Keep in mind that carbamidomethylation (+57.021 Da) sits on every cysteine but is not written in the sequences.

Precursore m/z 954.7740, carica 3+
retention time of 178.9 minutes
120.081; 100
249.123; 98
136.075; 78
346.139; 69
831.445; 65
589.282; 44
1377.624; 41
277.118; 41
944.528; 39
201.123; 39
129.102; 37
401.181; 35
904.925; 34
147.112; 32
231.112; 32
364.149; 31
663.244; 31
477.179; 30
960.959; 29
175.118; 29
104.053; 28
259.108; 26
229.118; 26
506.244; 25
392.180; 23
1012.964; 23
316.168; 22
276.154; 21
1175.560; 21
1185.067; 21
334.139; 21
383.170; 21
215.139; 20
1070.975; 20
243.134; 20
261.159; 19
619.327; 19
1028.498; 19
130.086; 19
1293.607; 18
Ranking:
1. EFSMADFLLETTVSDFGQSHLTEEK picked at isotope +1 [fairly confident]
PTMs: none
Formula: C126H189N29O45S
Bonds covered: 10 of 24
Neutral mass: 2861.300 Da (M+1 peak)
Stretches of unproven order: E1-F2, M4-L8, L9-V13, S14-D15, G17-H20, T22-E23
Ions assigned:
- 147.112: y1
- 276.154: y2
- 506.244: y4
- 619.327: y5
- 1028.498: y9
- 1175.560: y10
- 1377.624: y12
- 960.959: y17^2
- 277.118: b2
- 364.149: b3
- 129.102: y1-H2O
- 130.086: y1-NH3
- 259.108: b2-H2O
- 346.139: b3-H2O
- 477.179: b4-H2O
- 663.244: b6-H2O
- 249.123: a2
- 201.123: TV internal
- 215.139: LT internal
- 243.134: LE internal
- 261.159: FL internal
- 334.139: ADF internal
- 104.053: imm M
- 120.081: imm F

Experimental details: The origin of the sample is Homo sapiens. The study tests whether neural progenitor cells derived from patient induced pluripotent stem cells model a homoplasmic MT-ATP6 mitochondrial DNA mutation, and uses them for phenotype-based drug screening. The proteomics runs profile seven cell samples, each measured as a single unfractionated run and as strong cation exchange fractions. Conditions of this sample: method: strong cation exchange fractionation; extract: strong cation exchange peptide fraction; fraction: SCX fraction X. The peptides result from digestion with trypsin. MS/MS fragmentation: HCD.